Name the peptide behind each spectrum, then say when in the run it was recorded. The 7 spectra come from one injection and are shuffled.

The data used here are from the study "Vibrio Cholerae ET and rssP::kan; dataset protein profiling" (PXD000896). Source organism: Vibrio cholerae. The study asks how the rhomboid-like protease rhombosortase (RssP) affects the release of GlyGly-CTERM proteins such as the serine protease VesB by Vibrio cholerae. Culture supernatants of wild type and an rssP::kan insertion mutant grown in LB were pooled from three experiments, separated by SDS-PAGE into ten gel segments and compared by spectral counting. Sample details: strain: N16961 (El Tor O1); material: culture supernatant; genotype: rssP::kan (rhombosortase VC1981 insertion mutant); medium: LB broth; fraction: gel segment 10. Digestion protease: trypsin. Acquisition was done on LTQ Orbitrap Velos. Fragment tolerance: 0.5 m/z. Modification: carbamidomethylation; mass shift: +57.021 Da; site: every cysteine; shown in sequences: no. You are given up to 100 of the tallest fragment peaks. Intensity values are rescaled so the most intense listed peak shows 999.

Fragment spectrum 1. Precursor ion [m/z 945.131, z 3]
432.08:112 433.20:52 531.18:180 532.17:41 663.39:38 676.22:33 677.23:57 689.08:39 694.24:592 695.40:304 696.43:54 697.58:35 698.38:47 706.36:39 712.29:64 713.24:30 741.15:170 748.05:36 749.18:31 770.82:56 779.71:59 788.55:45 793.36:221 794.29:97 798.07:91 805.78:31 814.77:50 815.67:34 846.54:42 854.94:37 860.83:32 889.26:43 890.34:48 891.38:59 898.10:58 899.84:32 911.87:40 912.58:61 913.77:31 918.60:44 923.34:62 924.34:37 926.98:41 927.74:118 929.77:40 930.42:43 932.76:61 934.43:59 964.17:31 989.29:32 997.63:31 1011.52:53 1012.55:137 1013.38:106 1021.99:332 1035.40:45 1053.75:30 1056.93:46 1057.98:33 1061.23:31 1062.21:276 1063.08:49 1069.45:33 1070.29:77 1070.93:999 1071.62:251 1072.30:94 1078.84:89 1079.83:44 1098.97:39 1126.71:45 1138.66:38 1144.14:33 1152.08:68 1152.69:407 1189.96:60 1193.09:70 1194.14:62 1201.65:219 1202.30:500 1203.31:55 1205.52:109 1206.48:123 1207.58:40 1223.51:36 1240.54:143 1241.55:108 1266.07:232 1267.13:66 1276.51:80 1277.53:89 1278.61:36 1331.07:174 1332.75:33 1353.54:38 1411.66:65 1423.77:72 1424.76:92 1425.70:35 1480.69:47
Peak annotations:
ion	m/z
y(3)	432.08
y(4)	531.18
y(4) isotope	532.17
y(5)-H2O	676.22
y(5)	694.24
y(5) isotope	695.40
b(7)	706.36
b(13) 2+	712.29
b(14) 2+	741.15
y(6)	793.36
y(6) isotope	794.29
b(17) 2+	911.87
y(8)	1011.52
b(20) 2+	1070.93
b(21) 2+	1152.08
b(22) 2+	1201.65
b(11)	1205.52
y(10)-NH3	1223.51
y(10)	1240.54
y(10) isotope	1241.55
b(12)	1276.51
y(11)	1353.54
b(14)	1480.69
ID: AVDGLSYRDEVAFGIDNAFVYVQER - 99%
Recorded at 23.3 min

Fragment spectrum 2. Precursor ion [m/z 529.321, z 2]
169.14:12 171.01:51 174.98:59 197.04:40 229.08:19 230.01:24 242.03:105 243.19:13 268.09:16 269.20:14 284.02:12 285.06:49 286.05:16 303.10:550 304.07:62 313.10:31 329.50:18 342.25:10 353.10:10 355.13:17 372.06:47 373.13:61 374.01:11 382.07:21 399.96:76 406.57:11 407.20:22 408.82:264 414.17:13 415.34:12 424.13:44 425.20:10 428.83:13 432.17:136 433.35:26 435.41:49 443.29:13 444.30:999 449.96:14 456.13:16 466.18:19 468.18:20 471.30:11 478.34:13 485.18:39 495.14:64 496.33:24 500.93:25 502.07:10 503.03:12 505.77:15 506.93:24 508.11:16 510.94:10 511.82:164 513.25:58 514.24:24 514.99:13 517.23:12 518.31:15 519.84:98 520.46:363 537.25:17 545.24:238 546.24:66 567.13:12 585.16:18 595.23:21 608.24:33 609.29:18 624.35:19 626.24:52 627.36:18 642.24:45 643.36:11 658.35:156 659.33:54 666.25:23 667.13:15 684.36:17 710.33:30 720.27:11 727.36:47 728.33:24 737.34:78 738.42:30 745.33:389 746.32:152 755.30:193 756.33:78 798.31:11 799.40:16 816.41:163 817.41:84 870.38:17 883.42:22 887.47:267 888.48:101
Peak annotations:
ion	m/z
b(2)	171.01
y(1)	174.98
b(3)	242.03
y(2)	303.10
b(4)	313.10
y(6) 2+	373.13
b(5)-H2O	382.07
y(7) 2+	408.82
y(3)	432.17
y(3) isotope	433.35
y(8) 2+	444.30
a(6)	485.18
b(6)-H2O	495.14
b(6)-H2O isotope	496.33
b(6)	513.25
b(6) isotope	514.24
p-H2O 2+	520.46
y(4)	545.24
y(4) isotope	546.24
b(7)-H2O	608.24
b(7)	626.24
b(7) isotope	627.36
y(5)	658.35
y(5) isotope	659.33
b(8)-H2O	737.34
b(8)-H2O isotope	738.42
y(6)	745.33
y(6) isotope	746.32
b(8)	755.30
b(8) isotope	756.33
y(7)	816.41
y(7) isotope	817.41
b(9)	883.42
y(8)	887.47
y(8) isotope	888.48
ID: GIAASLLEKR - 99%
Recorded at 19.4 min

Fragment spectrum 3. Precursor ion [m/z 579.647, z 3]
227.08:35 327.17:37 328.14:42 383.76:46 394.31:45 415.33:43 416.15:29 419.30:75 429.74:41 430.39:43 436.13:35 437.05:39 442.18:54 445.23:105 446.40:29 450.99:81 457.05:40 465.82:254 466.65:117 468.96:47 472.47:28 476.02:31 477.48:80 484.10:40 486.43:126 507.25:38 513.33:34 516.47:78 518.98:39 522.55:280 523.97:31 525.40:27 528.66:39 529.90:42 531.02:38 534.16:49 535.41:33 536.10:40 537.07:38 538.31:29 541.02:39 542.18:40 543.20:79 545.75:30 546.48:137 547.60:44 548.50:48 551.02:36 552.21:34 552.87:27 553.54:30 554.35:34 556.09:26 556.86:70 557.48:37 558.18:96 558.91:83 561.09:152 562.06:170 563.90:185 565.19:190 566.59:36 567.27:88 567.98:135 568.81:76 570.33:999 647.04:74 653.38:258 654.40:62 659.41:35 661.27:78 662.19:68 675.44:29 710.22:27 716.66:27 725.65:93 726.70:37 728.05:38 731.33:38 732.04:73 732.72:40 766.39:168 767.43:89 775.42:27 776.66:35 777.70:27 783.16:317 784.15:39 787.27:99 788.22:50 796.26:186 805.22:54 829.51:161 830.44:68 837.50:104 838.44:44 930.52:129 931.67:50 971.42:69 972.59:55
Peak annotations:
ion	m/z
y(4)	445.23
y(4) isotope	446.40
b(9) 2+	486.43
y(14) 3+	522.55
y(5)-NH3	565.19
y(6)	653.38
y(6) isotope	654.40
y(13) 2+	725.65
y(7)	766.39
y(7) isotope	767.43
y(14) 2+	783.16
b(7)	787.27
b(7) isotope	788.22
b(15) 2+	796.26
y(8)	837.50
y(8) isotope	838.44
b(9)	971.42
b(9) isotope	972.59
ID: TADKNEQLAIAHGIQK - 99%
Recorded at 16.6 min

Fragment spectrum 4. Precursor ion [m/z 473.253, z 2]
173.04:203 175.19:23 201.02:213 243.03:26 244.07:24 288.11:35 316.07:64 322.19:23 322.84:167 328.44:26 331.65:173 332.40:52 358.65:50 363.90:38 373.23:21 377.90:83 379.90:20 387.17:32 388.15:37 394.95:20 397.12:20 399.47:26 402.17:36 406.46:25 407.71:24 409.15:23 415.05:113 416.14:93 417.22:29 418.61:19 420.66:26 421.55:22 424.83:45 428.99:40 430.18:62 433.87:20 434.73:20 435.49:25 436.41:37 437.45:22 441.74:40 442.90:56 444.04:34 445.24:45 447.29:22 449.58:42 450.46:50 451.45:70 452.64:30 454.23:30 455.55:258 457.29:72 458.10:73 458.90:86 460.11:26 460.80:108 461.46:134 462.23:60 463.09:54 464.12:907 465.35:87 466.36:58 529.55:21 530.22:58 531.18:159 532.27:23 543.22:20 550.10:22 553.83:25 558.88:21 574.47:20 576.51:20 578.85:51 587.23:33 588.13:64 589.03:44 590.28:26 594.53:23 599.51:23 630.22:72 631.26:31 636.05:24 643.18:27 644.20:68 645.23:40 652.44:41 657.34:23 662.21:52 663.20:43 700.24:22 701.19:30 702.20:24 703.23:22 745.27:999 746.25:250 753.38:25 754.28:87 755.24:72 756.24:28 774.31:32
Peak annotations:
ion	m/z
a(2)	173.04
b(2)	201.02
b(3)	316.07
b(4)-H2O	397.12
b(4)	415.05
y(4)	416.14
y(4) isotope	417.22
p-H2O 2+	464.12
b(5)	530.22
y(5)	531.18
y(5) isotope	532.27
b(6)	587.23
y(7)	745.27
y(7) isotope	746.25
ID: TVDVDGAIR - 99%
Recorded at 17.3 min

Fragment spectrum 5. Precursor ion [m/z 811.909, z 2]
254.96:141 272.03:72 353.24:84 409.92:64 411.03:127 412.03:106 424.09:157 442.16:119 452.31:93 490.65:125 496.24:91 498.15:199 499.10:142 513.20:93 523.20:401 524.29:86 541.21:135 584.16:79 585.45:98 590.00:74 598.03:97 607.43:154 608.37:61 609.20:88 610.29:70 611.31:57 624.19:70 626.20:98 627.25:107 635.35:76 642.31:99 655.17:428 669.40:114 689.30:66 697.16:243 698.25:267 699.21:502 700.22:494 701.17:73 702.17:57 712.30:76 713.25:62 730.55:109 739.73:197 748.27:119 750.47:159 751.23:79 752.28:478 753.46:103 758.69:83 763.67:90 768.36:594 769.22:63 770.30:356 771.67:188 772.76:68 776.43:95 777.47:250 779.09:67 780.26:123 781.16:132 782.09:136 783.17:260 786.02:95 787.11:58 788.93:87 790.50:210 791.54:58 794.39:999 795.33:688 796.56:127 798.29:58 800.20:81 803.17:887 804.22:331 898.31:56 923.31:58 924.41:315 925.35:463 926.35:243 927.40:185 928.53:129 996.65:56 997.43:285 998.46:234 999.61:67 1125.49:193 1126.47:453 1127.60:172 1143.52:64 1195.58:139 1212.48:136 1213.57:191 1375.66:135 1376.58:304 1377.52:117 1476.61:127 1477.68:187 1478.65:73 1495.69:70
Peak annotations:
ion	m/z
y(3)	411.03
y(4)	498.15
b(5)	584.16
y(5)-NH3	609.20
y(5)	626.20
y(11) 2+	655.17
y(6)	697.16
b(6)	699.21
y(13) 2+	776.43
p-H2O 2+	803.17
a(8)	898.31
y(8)	924.41
b(9)	997.43
b(10)	1125.49
b(11)	1212.48
b(12)	1375.66
b(13)	1476.61
ID: ANERIDNIAQSYTK - 99%
Recorded at 17.9 min

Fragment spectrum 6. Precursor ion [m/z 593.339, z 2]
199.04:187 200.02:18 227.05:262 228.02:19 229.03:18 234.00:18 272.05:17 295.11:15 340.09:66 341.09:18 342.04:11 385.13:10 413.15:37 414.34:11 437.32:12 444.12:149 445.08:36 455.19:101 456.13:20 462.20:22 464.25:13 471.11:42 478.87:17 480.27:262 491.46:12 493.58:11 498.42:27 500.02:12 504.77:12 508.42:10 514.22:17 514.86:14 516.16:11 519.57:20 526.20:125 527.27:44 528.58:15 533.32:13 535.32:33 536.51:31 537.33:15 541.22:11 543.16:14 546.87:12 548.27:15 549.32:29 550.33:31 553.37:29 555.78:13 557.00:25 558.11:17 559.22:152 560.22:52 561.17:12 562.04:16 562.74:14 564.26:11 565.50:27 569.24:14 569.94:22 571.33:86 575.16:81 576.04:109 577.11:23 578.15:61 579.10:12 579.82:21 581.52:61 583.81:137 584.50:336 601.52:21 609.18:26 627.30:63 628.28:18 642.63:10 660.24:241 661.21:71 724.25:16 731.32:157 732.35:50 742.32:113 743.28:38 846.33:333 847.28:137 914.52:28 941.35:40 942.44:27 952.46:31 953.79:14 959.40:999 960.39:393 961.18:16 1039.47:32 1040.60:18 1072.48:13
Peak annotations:
ion	m/z
a(2)	199.04
b(2)	227.05
b(3)	340.09
y(4)	444.12
y(4) isotope	445.08
b(4)	455.19
b(4) isotope	456.13
y(9) 2+	480.27
b(5)	526.20
b(5) isotope	527.27
y(5)	559.22
y(5) isotope	560.22
p-H2O 2+	584.50
b(6)-H2O	609.18
b(6)	627.30
b(6) isotope	628.28
y(6)	660.24
y(6) isotope	661.21
y(7)	731.32
y(7) isotope	732.35
b(7)	742.32
b(7) isotope	743.28
y(8)	846.33
y(8) isotope	847.28
y(9)-H2O	941.35
b(9)	952.46
y(9)	959.40
y(9) isotope	960.39
b(10)	1039.47
b(10) isotope	1040.60
ID: LILDATDPLSK - 99%
Recorded at 21.4 min

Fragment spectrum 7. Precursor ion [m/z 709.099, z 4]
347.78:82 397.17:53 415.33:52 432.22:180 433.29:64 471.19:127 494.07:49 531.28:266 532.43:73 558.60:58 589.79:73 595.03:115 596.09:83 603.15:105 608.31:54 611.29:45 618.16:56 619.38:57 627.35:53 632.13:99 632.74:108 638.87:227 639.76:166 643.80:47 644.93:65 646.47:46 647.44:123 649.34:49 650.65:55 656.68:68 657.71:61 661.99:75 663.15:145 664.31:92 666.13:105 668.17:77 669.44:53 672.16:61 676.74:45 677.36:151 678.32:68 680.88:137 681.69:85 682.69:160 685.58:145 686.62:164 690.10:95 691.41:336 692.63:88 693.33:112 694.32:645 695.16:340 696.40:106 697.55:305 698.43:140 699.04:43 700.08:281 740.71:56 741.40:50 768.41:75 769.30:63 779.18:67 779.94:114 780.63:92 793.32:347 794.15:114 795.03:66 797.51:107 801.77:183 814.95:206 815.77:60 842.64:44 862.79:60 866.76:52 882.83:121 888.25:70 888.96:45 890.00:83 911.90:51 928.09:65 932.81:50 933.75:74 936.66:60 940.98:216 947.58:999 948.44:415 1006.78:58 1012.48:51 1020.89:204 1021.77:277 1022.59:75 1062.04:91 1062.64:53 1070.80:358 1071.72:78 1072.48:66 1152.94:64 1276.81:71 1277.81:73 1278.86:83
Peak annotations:
ion	m/z
y(5) 2+	347.78
y(3)	432.22
y(3) isotope	433.29
y(4)	531.28
y(4) isotope	532.43
b(12) 2+	638.87
y(5)-NH3 or y(11) 2+	677.36
y(5)	694.32
y(5) isotope	695.16
y(6)	793.32
y(6) isotope	794.15
b(15) 2+	797.51
y(14) 2+	814.95
b(17) 2+	911.90
b(18) 2+	947.58
b(19) 2+	1020.89
b(20) 2+	1070.80
ID: AVDGLSYRDEVAFGIDNAFVYVQER - 99%
Recorded at 23.4 min